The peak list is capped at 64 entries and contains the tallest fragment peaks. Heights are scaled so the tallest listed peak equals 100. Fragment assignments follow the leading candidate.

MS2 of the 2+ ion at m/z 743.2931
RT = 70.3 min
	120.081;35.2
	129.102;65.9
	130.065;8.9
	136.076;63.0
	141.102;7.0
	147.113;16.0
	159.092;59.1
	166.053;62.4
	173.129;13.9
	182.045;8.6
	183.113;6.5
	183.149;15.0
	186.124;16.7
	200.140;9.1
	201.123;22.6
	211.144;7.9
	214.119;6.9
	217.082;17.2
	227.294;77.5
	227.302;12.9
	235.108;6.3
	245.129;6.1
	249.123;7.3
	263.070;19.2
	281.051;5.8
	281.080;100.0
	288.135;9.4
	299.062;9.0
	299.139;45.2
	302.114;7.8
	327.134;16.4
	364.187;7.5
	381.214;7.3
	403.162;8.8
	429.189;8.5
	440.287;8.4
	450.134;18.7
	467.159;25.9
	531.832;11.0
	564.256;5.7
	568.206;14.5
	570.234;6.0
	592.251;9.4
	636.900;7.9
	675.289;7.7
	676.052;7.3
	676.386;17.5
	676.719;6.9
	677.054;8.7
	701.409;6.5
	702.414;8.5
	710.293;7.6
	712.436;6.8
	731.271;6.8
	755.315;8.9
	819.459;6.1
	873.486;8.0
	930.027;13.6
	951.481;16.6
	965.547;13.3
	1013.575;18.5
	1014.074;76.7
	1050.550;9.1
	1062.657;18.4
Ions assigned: 166.053 (y1+) | 281.080 (y2+) | 467.159 (y3+) | 568.206 (y4+) | 731.271 (y5+) | 327.134 (b2+) | 570.234 (b4+) | 755.315 (b6+) | 217.082 (y2-CH4SO+) | 263.070 (y2-H2O+) | 403.162 (y3-CH4SO+) | 299.139 (a2+) | 429.189 (internal-WGGQ) | 136.076 (immonium Y) | 159.092 (immonium W)
Match: YYWGGQYTWDM[+15.9949]
Chance of being right: 0.99
Modified residues: oxidation on M11 | Calculated monoisotopic mass: 1484.5707 Da | Mass error: +0.6 ppm | From protein: Fibrinogen beta chain (FGB, P02675) | Species: Homo sapiens | Precursor neutral mass: 1484.572 Da | Cleavage: one end was not made by the enzyme | Order not fixed by the main ion series: W3-G4, G5-Q6

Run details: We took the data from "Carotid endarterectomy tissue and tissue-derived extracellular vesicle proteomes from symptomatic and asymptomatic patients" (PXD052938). Organism of origin: Homo sapiens. The peptides come from proteins digested with trypsin. Run on Orbitrap Exploris 480, fragmented with HCD.